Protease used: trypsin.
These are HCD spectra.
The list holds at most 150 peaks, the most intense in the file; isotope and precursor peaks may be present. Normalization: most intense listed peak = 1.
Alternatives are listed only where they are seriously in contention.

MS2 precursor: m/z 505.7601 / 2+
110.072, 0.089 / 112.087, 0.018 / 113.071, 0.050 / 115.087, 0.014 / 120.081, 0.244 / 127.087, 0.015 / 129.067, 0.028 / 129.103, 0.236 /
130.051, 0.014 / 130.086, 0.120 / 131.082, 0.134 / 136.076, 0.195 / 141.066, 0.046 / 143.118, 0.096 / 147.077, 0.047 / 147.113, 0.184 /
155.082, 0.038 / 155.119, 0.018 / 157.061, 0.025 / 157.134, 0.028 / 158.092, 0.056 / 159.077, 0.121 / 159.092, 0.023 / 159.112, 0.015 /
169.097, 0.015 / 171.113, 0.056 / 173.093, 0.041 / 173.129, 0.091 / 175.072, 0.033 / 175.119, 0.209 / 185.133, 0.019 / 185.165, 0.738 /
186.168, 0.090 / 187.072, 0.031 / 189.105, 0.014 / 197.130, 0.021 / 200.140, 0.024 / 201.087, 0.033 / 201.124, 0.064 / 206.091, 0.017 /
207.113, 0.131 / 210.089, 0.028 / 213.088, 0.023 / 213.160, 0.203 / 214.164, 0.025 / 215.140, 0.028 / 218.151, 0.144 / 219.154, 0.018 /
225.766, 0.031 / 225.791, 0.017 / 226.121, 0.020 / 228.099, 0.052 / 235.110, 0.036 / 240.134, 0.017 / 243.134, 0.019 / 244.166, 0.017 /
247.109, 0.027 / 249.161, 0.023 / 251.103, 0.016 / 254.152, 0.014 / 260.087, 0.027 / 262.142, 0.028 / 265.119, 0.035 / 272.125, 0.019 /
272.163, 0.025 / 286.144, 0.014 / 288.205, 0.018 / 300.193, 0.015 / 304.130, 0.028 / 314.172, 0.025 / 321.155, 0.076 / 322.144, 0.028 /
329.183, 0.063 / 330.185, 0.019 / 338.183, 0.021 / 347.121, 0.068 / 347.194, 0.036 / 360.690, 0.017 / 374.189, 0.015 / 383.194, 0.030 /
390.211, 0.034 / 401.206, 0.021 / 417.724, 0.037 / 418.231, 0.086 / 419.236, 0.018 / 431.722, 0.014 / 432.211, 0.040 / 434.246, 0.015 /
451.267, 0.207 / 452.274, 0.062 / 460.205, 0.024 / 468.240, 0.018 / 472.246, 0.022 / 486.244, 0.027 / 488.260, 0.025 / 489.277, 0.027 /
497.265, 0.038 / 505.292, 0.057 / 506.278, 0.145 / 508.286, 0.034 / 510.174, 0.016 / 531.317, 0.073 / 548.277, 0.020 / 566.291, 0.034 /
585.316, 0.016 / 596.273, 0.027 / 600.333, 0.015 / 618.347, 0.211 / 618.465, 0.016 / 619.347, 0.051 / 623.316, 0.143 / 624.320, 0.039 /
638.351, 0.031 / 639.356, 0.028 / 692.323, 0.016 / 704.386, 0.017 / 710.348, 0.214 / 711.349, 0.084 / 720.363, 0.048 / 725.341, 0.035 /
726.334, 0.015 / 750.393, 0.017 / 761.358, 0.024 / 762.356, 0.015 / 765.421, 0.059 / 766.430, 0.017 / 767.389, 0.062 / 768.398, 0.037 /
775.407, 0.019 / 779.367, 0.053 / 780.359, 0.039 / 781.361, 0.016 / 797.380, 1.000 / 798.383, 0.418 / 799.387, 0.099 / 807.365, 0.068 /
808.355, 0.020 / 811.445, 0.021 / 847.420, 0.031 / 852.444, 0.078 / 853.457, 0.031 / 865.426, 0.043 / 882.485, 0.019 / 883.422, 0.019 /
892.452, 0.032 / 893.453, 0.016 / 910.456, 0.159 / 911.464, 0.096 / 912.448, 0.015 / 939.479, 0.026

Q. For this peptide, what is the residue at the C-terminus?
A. K, lysine.

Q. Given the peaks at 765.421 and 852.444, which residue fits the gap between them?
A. A residue mass of 87.032, that of serine (S), matches the observed gap of 87.023.

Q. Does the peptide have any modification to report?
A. No modification to report.

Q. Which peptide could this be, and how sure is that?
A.
1) ASSFSLAEAK: 99%

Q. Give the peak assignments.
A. 120.081 = imm. F | 129.103 = y1-H2O | 130.086 = y1-NH3 | 131.082 = a2 | 141.066 = b2-H2O | 147.113 = y1 | 159.077 = b2 | 200.140 = y2-H2O | 201.124 = y2-NH3 | 218.151 = y2 | 219.154 = y2 M+1 | 228.099 = b3-H2O | 254.152 = SLA-H2O internal | 272.125 = AEA internal | 272.163 = SLA internal | 304.130 = SSF-H2O internal | 314.172 = LAE internal | 322.144 = SSF internal | 329.183 = y3-H2O | 330.185 = y3-H2O M+1 | 347.194 = y3 | 401.206 = y4-NH3 | 417.724 = y8-H2O(2+) | 418.231 = y4 | 419.236 = y4 M+1 | 531.317 = y5 | 600.333 = y6-H2O | 618.347 = y6 | 619.347 = y6 M+1 | 765.421 = y7 | 766.430 = y7 M+1 | 852.444 = y8 | 939.479 = y9